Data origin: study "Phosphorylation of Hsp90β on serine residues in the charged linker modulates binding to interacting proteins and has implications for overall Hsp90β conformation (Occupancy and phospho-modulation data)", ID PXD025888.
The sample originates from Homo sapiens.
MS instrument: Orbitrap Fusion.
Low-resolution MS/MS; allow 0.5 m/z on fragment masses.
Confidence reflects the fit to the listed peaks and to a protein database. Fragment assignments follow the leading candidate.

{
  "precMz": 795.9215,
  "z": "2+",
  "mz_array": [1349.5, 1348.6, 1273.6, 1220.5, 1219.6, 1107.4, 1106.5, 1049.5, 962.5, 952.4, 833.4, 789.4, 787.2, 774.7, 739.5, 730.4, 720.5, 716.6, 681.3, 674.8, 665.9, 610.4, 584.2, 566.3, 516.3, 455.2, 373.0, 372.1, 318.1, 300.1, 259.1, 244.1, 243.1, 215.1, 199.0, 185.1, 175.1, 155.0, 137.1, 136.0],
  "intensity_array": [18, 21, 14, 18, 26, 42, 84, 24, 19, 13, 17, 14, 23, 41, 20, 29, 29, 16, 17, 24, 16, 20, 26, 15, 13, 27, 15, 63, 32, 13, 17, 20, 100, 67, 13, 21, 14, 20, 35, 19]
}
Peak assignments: 155.0 [y1]; 318.1 [y2]; 455.2 [y3]; 584.2 [y4]; 720.5 [y5]; 833.4 [y6]; 962.5 [y7]; 1049.5 [y8]; 1106.5 [y9]; 1219.6 [y10]; 610.4 [y10(2+)]; 1348.6 [y11]; 674.8 [y11(2+)]; 739.5 [y12(2+)]; 243.1 [b2]; 372.1 [b3]; 1273.6 [b11]; 137.1 [y1-H2O]; 300.1 [y2-H2O]; 566.3 [y4-H2O]; 516.3 [y8-H2O(2+)]; 665.9 [y11-H2O(2+)]; 215.1 [a2]; 730.4 [y12-H2O(2+) or a7]; 787.2 [parent-H2O(2+)]; 136.0 [Imm-Y]; 373.0 [b3 M+1]; 1107.4 [y9 M+1]; 1220.5 [y10 M+1]; 1349.5 [y11 M+1]
Putative peptide: IEELGSELK[+8.0142]EHYK[+8.0142] (99%)
PTMs: a heavy SILAC label on K9 and a heavy SILAC label on K13 | Elemental formula: C58[13C]12H111N13[15N]4O24 | Precursor mass error: +0.8 ppm | Matched intensity: 83% | Bond coverage: 12 of 12 | Protein: DNA polymerase alpha subunit B (POLA2, Q14181) | Location: 224-236 | Protein's organism: Homo sapiens | Observed mass: 1589.828 Da | Order taken from the database: none